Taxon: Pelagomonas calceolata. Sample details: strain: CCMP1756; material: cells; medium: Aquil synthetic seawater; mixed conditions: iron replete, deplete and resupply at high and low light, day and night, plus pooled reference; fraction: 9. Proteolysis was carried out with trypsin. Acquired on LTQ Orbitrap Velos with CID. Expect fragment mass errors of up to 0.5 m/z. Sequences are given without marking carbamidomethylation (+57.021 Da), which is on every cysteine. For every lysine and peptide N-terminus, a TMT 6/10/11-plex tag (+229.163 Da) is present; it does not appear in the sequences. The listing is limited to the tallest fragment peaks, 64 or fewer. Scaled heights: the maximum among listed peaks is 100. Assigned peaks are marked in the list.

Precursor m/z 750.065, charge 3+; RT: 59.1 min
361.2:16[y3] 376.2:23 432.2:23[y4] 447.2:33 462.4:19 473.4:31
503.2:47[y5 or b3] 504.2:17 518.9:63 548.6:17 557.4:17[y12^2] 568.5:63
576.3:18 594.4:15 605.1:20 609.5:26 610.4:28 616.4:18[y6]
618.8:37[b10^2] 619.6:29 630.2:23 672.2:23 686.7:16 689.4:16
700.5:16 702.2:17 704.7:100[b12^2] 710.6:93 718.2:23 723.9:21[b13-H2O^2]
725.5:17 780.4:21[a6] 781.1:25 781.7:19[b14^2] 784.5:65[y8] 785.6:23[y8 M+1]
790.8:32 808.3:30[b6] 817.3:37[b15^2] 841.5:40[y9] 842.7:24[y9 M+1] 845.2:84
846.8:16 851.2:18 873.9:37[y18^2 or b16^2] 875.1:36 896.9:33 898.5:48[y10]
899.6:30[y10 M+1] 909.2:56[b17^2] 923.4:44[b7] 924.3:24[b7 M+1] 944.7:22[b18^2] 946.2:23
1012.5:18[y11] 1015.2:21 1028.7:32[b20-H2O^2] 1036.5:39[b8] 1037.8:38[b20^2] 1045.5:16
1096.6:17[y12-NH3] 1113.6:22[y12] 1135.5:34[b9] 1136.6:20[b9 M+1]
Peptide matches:
- TGDASFDLVTNGGPALAASVR [secure]
PTMs: only the fixed ones
Monoisotopic mass: 2247.1698 Da
Cleavages seen: 13 of 20
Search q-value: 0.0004